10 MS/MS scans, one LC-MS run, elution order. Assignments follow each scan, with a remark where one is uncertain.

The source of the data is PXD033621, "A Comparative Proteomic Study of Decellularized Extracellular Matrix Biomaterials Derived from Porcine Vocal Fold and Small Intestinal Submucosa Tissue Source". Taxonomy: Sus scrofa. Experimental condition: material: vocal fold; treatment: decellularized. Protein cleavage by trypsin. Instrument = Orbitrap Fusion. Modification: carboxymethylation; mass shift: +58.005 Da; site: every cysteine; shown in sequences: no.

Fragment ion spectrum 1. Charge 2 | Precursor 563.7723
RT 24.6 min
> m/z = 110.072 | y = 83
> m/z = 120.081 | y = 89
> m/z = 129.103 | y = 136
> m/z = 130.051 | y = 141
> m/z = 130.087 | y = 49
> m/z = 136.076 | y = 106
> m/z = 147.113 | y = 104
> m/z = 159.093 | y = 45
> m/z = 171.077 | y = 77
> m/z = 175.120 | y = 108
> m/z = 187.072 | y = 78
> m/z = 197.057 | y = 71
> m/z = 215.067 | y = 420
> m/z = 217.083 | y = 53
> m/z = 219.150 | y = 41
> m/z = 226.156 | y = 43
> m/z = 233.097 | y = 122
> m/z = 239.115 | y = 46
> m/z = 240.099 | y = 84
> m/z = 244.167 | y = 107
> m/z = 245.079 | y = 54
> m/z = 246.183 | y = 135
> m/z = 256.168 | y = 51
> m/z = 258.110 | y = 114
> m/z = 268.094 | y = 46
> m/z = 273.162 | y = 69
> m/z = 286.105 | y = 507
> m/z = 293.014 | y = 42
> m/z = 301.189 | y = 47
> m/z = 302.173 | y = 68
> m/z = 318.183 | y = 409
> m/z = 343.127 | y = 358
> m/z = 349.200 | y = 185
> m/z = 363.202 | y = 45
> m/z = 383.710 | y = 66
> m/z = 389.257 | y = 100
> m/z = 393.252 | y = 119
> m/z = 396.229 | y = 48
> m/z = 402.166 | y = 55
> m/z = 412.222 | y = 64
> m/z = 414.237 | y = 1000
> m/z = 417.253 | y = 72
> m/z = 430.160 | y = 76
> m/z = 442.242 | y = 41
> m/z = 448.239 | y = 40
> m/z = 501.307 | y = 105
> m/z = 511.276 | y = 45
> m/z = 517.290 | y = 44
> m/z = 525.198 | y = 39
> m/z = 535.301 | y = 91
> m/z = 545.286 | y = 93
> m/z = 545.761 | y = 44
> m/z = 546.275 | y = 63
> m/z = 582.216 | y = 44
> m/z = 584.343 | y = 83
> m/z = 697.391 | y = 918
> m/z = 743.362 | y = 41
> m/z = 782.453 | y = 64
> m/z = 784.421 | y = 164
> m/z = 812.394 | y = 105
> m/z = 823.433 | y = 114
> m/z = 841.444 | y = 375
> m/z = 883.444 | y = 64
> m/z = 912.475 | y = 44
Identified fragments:
- y1-H2O+, 129.103
- y1-NH3+, 130.087
- y1+, 147.113
- y2-H2O+, 226.156
- y2+, 244.167
- a3+, 258.110
- b3-H2O+, 268.094
- b3+, 286.105
- y3+, 301.189
- b4+, 343.127
- y8-H2O++, 383.710
- y9-H2O++, 412.222
- b6-H2O+, 525.198
- b7-H2O+, 582.216
- y6+, 584.343
- y8+, 784.421
- y9-H2O+, 823.433
- y9+, 841.444
Assignment: GDP(ox)GEAGP(ox)IGPK, probability 0.70

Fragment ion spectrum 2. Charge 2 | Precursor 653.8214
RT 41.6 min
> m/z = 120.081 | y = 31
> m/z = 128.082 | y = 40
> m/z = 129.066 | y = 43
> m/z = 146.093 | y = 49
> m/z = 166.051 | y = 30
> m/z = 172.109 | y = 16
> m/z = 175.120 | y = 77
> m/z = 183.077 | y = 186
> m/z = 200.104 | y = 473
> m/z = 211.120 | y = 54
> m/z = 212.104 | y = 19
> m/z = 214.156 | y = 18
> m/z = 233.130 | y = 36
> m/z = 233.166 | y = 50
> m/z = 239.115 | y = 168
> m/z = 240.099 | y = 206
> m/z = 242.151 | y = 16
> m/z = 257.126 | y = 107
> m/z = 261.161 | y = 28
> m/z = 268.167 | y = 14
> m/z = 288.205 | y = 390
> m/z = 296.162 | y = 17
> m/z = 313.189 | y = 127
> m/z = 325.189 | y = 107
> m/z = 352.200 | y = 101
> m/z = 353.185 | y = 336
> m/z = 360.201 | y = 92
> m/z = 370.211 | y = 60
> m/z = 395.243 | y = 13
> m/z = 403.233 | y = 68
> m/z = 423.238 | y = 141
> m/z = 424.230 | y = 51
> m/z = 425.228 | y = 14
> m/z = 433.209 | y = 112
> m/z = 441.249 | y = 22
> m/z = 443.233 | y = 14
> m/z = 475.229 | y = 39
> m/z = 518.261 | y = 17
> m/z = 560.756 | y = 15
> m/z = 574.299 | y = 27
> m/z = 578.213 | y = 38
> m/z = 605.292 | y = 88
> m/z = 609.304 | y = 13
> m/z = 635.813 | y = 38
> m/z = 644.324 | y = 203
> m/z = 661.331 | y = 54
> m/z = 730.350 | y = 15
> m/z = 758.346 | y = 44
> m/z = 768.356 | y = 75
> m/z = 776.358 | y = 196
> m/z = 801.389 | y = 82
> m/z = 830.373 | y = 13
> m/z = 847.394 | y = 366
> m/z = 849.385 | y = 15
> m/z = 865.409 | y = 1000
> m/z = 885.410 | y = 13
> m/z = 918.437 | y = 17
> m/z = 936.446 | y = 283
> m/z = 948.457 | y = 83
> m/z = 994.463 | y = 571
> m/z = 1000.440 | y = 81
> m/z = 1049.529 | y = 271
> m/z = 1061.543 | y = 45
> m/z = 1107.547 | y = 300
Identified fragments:
- immonium F, 120.081
- a2+, 172.109
- y1+, 175.120
- b2-NH3+, 183.077
- b2+, 200.104
- b3-NH3+, 296.162
- b3+, 313.189
- y3+, 360.201
- b4-NH3+, 443.233
- y4+, 475.229
- y5+, 574.299
- y11-H2O++, 609.304
- y6+, 661.331
- y7-H2O+, 758.346
- y7+, 776.358
- y8-NH3+, 830.373
- y8+, 847.394
- y9+, 994.463
- y10+, 1107.547
Assignment: AQIFAS(fo)SVDNAR, probability 0.90
Calculated monoisotopic mass: 1305.6313 Da | Explained intensity: 36% | Protein's organism: Sus scrofa
Probably mixed in: QQLAPYSDDLR (2+), giving b2+ 257.126, y2+ 288.205, b3+ 370.211, y3+ 403.233, b4+ 441.249, y4+ 518.261, y5+ 605.292, y6+ 768.356, y7+ 865.409, y8+ 936.446, y9+ 1049.529

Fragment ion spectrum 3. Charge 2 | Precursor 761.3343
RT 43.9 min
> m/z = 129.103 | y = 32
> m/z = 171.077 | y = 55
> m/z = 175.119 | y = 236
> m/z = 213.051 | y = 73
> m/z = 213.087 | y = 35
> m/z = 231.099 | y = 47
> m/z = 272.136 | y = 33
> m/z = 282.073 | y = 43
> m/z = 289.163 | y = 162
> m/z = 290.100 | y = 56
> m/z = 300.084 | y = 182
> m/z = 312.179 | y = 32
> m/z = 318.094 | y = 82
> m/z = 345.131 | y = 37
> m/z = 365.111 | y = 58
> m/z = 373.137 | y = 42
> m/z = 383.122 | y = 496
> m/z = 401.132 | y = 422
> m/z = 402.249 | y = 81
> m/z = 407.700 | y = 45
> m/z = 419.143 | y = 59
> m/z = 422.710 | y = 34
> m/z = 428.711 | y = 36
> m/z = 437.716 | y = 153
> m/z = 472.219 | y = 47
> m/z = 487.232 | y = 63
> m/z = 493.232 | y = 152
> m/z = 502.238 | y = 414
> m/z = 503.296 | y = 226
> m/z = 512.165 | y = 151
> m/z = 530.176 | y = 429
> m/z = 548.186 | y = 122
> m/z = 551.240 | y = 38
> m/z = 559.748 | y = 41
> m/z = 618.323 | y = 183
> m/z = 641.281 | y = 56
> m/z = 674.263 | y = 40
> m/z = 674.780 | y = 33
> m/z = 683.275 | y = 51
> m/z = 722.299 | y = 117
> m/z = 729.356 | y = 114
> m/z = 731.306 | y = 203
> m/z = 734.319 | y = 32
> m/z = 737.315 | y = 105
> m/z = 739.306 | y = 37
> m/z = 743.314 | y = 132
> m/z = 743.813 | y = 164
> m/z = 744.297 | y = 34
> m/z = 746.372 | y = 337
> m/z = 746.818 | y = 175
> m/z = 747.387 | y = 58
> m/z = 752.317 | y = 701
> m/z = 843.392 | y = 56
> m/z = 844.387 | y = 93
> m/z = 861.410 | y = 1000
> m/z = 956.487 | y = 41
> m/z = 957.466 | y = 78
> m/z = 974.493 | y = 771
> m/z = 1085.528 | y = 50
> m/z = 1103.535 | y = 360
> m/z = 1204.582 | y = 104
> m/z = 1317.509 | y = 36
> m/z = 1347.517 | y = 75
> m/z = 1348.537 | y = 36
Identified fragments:
- y1+, 175.119
- b2-H2O+, 213.051
- int. TE-H2O, 213.087
- int. TE, 231.099
- y2-NH3+, 272.136
- y2+, 289.163
- a3+, 290.100
- b3-H2O+, 300.084
- b3+, 318.094
- b4-H2O+, 401.132
- y3+, 402.249
- b4+, 419.143
- y4+, 503.296
- b5-H2O+, 530.176
- b5+, 548.186
- y5+, 618.323
- y6-NH3+, 729.356
- y7-H2O+, 843.392
- y7-NH3+, 844.387
- y7+, 861.410
- y8-H2O+, 956.487
- y8-NH3+, 957.466
- y8+, 974.493
- y9-H2O+, 1085.528
- y9+, 1103.535
- y10+, 1204.582
Assignment: (fo)-SDSTEIDQDTINR, probability 0.85
Calculated monoisotopic mass: 1520.6591 Da | Explained intensity: 54%

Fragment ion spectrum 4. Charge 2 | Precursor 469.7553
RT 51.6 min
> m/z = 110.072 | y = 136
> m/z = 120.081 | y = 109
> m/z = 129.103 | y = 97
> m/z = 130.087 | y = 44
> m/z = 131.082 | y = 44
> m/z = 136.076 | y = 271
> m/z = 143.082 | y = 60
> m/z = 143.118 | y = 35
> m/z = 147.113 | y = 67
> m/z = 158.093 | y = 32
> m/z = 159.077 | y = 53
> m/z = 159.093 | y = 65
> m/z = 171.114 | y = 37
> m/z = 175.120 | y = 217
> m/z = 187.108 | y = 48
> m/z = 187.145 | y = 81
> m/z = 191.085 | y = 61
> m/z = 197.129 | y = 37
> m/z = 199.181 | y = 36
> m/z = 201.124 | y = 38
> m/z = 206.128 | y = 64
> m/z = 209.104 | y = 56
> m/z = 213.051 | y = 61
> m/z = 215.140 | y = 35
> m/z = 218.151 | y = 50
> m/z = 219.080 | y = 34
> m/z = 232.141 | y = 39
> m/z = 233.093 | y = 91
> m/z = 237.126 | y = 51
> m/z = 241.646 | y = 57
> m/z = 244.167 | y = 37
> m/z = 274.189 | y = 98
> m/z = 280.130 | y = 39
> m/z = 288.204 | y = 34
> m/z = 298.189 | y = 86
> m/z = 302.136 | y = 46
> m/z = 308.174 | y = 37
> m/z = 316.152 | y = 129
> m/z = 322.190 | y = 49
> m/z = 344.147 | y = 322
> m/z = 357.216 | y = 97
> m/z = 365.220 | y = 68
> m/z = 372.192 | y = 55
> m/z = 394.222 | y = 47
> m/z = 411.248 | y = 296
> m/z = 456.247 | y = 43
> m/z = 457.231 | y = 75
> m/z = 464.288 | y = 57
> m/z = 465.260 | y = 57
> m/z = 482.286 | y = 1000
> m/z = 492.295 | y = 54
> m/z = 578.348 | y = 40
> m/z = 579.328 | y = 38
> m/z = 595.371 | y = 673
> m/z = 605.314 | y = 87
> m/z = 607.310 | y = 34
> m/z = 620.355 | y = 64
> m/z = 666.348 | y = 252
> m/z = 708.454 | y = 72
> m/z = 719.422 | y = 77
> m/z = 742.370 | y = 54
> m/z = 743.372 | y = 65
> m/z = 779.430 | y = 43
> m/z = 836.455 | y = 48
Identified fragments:
- immonium H, 110.072
- y1-NH3+, 158.093
- y1+, 175.120
- int. AH, 209.104
- b2-H2O+, 213.051
- y4++, 241.646
- y2+, 274.189
- y5++, 298.189
- int. AHV, 308.174
- a3+, 316.152
- int. LAH, 322.190
- b3+, 344.147
- y3-NH3+, 394.222
- y3+, 411.248
- b4+, 457.231
- y4-NH3+, 465.260
- y4+, 482.286
- y5-NH3+, 578.348
- y5+, 595.371
- y6+, 708.454
Assignment: (fo)-SDLLAHVR, probability 0.90
Calculated monoisotopic mass: 937.4981 Da | Explained intensity: 56%

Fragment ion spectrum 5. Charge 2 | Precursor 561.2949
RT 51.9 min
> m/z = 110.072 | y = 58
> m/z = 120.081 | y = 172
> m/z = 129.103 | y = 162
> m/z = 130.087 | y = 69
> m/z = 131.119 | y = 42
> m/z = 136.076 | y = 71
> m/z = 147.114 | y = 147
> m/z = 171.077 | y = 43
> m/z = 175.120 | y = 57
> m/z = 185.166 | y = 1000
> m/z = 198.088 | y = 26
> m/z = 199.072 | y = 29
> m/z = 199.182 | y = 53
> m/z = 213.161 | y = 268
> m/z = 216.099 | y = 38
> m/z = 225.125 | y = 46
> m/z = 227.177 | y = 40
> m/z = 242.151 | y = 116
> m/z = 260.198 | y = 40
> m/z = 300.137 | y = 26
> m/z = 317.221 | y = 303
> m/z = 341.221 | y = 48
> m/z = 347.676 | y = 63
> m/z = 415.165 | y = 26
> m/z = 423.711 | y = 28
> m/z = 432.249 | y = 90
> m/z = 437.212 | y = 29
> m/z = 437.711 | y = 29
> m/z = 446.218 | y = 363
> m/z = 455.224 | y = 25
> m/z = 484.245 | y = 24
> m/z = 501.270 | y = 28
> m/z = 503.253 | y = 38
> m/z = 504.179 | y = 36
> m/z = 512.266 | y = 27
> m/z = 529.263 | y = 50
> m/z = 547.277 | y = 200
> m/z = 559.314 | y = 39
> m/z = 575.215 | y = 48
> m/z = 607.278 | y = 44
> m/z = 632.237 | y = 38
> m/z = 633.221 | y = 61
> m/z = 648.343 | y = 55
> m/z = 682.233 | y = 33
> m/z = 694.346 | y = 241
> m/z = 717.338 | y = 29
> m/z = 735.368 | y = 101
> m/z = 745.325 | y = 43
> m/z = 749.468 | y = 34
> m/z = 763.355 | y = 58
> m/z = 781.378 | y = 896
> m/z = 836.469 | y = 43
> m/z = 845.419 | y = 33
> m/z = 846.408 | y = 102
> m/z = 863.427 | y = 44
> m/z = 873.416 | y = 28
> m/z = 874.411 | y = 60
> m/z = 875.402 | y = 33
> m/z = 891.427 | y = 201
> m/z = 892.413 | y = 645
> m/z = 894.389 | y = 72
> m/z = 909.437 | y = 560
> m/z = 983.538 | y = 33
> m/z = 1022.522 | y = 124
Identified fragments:
- immonium F, 120.081
- y1-H2O+, 129.103
- y1-NH3+, 130.087
- y1+, 147.114
- a2+, 185.166
- int. QS-H2O, 198.088
- b2+, 213.161
- int. QS, 216.099
- int. LQ, 242.151
- y2+, 260.198
- y3+, 317.221
- b3+, 341.221
- y6++, 347.676
- y4+, 432.249
- y8-H2O++, 446.218
- y8++, 455.224
- y9-NH3++, 503.253
- y5-H2O+, 529.263
- y5+, 547.277
- y6+, 694.346
- y7+, 781.378
- y8-H2O+, 891.427
- y8-NH3+, 892.413
- y8+, 909.437
- y9+, 1022.522
Assignment: VLQSFS(fo)DGLK, probability 0.90
Calculated monoisotopic mass: 1120.5764 Da | Explained intensity: 77%

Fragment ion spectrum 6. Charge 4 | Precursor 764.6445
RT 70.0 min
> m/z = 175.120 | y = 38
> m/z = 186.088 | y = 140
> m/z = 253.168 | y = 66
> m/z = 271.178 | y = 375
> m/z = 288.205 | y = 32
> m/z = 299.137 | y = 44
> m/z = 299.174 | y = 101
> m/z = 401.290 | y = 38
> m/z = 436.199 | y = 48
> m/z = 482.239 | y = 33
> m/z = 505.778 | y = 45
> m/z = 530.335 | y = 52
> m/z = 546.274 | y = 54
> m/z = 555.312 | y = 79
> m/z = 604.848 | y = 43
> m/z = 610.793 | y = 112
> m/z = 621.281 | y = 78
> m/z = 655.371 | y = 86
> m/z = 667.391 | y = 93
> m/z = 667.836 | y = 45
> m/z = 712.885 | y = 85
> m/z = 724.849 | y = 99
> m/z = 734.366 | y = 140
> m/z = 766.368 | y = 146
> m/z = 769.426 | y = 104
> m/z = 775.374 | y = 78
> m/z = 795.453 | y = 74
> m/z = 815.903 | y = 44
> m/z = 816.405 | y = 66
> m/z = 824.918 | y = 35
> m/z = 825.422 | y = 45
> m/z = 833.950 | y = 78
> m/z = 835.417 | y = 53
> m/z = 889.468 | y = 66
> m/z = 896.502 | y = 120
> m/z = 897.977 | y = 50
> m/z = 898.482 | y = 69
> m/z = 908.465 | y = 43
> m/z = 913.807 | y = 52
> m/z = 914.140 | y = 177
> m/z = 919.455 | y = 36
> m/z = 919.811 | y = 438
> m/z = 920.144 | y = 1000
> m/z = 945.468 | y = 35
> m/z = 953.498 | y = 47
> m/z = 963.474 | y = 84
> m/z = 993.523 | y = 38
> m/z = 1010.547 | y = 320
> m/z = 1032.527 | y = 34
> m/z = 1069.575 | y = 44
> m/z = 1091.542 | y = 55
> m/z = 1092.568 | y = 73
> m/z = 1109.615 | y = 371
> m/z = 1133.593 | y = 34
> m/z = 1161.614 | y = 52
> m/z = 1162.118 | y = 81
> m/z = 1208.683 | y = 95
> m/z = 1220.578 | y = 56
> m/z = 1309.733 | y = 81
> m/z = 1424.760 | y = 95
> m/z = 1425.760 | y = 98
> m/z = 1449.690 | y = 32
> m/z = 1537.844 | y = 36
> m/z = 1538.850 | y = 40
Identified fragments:
- y1+, 175.120
- b3+, 186.088
- y2-NH3+, 271.178
- y2+, 288.205
- int. P(ox)GQ, 299.137
- b4+, 299.174
- y3+, 401.290
- int. P(ox)GQH, 436.199
- y8++, 505.778
- y4+, 530.335
- y9++, 555.312
- y10++, 604.848
- int. P(ox)GQHGQ, 621.281
- y11++, 655.371
- y5+, 667.391
- y12++, 712.885
- b8+, 734.366
- y13++, 769.426
- y6+, 795.453
- y14++, 833.950
- y15-NH3++, 889.468
- y7+, 896.502
- y15++, 897.977
- y15++ isotope, 898.482
- b10+, 919.455
- y24+++, 919.811
- y24+++ isotope, 920.144
- y16-NH3++, 953.498
- y8-NH3+, 993.523
- y8+, 1010.547
- b11+, 1032.527
- y9+, 1109.615
- b12+, 1133.593
- y20++, 1161.614
- y20++ isotope, 1162.118
- y10+, 1208.683
- y11+, 1309.733
- y12+, 1424.760
- y12+ isotope, 1425.760
- y13+, 1537.844
- y13+ isotope, 1538.850
Assignment: GAGIP(ox)GQHGQITQQELDTVVNTQHEILR, probability 0.70

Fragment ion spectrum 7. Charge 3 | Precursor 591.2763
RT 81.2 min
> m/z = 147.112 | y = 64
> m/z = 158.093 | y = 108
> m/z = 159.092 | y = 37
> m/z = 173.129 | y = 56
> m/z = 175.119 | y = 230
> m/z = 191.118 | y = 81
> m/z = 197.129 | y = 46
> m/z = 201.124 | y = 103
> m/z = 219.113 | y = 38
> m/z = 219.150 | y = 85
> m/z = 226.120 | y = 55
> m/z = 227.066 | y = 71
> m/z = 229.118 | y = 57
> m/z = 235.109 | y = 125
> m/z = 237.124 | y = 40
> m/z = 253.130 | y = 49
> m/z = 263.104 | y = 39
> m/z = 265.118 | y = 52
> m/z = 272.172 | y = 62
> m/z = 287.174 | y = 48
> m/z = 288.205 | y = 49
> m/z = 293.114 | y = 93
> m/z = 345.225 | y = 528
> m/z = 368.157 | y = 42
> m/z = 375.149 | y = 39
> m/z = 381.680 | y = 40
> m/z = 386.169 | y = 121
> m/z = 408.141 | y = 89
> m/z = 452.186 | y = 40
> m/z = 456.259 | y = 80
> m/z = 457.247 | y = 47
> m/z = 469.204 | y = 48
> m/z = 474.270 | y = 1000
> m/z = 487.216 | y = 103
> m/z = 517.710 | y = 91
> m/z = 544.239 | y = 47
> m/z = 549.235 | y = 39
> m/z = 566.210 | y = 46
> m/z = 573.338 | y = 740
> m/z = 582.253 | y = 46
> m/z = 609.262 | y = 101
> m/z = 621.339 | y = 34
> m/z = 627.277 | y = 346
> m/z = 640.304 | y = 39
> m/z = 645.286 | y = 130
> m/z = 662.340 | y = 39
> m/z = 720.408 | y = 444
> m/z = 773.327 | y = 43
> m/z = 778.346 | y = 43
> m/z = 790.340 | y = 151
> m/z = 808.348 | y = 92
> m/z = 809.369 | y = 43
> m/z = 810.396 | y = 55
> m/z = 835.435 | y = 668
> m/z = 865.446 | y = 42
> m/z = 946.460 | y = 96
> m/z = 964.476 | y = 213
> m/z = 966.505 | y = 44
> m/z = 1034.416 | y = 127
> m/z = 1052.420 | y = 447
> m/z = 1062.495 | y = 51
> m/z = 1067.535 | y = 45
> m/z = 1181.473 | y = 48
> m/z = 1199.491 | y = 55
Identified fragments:
- y1-NH3+, 158.093
- y1+, 175.119
- int. VE-CO, 201.124
- int. VE, 229.118
- b4-H2O++, 235.109
- int. TY-CO, 237.124
- b2-H2O+, 253.130
- int. DF, 263.104
- int. TY, 265.118
- y5++, 287.174
- y2+, 288.205
- int. YE, 293.114
- y3+, 345.225
- b3-H2O+, 368.157
- b3+, 386.169
- int. YED, 408.141
- y4-H2O+, 456.259
- y4-NH3+, 457.247
- b8++, 469.204
- y4+, 474.270
- b4+, 487.216
- b9-H2O++, 517.710
- b5+, 544.239
- y5+, 573.338
- b6-H2O+, 627.277
- b6+, 645.286
- y6+, 720.408
- b7-H2O+, 790.340
- b7+, 808.348
- y7+, 835.435
- y8-H2O+, 946.460
- y8+, 964.476
- b9-H2O+, 1034.416
- b9+, 1052.420
- b10-H2O+, 1181.473
- b10+, 1199.491
Assignment: (fo)-NKDTGTYEDFVEGLR, probability 0.85
Calculated monoisotopic mass: 1770.8061 Da | Explained intensity: 83%

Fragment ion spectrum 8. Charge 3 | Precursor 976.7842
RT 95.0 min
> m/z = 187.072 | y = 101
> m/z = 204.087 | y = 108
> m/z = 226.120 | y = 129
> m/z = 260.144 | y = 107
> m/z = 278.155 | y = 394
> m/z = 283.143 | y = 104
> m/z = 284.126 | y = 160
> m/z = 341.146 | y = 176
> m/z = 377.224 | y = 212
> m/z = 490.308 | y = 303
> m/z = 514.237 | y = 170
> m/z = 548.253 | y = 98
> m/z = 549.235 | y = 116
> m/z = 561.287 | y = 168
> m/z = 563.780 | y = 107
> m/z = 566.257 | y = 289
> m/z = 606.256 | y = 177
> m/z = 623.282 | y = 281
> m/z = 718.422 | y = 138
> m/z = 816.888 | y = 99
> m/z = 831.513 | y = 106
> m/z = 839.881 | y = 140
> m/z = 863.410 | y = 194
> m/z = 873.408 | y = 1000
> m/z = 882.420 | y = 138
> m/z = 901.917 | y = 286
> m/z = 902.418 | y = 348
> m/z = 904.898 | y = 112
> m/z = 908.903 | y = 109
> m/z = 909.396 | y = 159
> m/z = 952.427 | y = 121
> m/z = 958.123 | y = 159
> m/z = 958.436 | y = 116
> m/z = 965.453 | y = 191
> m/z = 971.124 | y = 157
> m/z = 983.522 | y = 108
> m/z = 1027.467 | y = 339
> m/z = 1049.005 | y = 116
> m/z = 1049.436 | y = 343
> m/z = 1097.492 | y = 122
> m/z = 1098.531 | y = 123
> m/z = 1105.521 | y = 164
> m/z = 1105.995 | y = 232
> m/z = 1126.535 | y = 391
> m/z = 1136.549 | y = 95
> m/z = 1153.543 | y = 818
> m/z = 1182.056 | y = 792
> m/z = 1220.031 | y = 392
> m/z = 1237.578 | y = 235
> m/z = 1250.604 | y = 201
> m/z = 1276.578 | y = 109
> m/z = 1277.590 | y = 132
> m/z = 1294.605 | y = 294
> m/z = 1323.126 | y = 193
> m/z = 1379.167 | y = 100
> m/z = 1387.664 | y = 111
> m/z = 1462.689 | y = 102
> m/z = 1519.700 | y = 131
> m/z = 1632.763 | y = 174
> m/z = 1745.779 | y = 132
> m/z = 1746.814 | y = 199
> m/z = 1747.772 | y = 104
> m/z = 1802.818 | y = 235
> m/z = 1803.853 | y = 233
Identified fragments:
- int. EG, 187.072
- int. PQ, 226.120
- y2-H2O+, 260.144
- y2+, 278.155
- int. GPQ, 283.143
- b3+, 284.126
- b4+, 341.146
- y3+, 377.224
- y4+, 490.308
- b11++, 514.237
- b6-H2O+, 548.253
- b6-NH3+, 549.235
- y9++, 561.287
- b6+, 566.257
- b7-NH3+, 606.256
- b7+, 623.282
- y6+, 718.422
- y14++, 816.888
- y7+, 831.513
- b18++, 839.881
- y15++, 873.408
- y25+++, 882.420
- y16++, 901.917
- y16++ isotope, 902.418
- precursor-NH3+++, 971.124
- b11+, 1027.467
- b21++, 1049.436
- b12+, 1126.535
- y21++, 1153.543
- y22++, 1182.056
- b24++, 1220.031
- y23-NH3++, 1237.578
- y10+, 1250.604
- b25++, 1276.578
- y24++, 1294.605
- y25++, 1323.126
- y12+, 1462.689
- y13+, 1519.700
- y14+, 1632.763
- y16+, 1802.818
Assignment: GPEGPQGPP(ox)GHVGP(ox)P(ox)GPDECEILDIVMK, probability 0.70

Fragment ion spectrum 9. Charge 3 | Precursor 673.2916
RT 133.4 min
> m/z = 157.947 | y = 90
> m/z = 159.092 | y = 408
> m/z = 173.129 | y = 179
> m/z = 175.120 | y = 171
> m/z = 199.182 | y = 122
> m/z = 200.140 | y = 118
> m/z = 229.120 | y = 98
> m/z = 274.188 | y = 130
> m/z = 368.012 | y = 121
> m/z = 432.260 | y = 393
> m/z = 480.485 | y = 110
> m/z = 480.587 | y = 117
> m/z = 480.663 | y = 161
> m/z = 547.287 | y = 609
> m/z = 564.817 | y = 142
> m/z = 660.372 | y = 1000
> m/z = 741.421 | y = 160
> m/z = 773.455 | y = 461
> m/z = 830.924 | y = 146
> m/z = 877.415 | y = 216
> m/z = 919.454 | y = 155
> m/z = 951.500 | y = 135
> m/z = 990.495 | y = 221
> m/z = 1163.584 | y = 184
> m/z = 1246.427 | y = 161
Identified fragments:
- immonium W, 159.092
- y1+, 175.120
- int. LD, 229.120
- y2+, 274.188
- y4+, 432.260
- y5+, 547.287
- y6+, 660.372
- y7+, 773.455
Assignment: N(deam)GFDQCDYGWLLDASVR, probability 0.85
Calculated monoisotopic mass: 2016.8524 Da | Explained intensity: 56%

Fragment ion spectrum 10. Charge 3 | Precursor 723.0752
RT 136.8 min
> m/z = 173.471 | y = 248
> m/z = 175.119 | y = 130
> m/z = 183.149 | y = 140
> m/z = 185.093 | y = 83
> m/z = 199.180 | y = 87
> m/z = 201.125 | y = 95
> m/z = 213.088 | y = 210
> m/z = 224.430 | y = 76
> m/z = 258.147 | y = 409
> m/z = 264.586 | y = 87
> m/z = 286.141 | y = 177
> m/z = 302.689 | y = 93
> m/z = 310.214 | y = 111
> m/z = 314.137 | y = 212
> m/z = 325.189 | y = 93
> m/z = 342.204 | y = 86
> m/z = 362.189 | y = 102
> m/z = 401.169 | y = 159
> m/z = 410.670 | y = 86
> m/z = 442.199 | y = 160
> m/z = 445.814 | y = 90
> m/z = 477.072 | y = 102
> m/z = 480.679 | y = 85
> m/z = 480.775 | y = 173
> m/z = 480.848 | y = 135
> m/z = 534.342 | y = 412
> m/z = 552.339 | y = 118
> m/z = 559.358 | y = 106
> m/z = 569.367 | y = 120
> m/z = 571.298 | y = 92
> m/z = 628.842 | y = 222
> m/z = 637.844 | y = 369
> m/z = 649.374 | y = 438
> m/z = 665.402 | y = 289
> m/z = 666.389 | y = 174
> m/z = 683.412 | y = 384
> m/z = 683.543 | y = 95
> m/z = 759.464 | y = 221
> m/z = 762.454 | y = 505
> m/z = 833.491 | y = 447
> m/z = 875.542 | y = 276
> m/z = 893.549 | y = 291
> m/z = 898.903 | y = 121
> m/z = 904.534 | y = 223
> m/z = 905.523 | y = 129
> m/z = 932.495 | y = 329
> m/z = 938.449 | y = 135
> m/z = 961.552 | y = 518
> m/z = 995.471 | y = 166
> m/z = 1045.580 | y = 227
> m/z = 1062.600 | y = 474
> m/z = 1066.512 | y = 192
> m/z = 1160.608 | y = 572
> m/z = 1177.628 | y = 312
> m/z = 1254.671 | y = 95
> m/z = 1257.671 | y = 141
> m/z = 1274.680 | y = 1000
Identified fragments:
- y1+, 175.119
- int. PN(deam)-CO, 185.093
- int. PN(deam), 213.088
- int. PN(deam)T, 314.137
- y5++, 325.189
- y4+, 534.342
- b5-NH3+, 552.339
- b5+, 569.367
- y12-H2O++, 628.842
- y12++, 637.844
- y5+, 649.374
- b7-H2O+, 665.402
- b7-NH3+, 666.389
- b7+, 683.412
- y6+, 762.454
- y7+, 833.491
- b9-H2O+, 875.542
- b9+, 893.549
- y8+, 904.534
- y9+, 961.552
- y10-NH3+, 1045.580
- y10+, 1062.600
- y11-NH3+, 1160.608
- y11+, 1177.628
- y12+, 1274.680
Assignment: QLTLLGGPIPN(deam)TGAALDFVLR, probability 0.40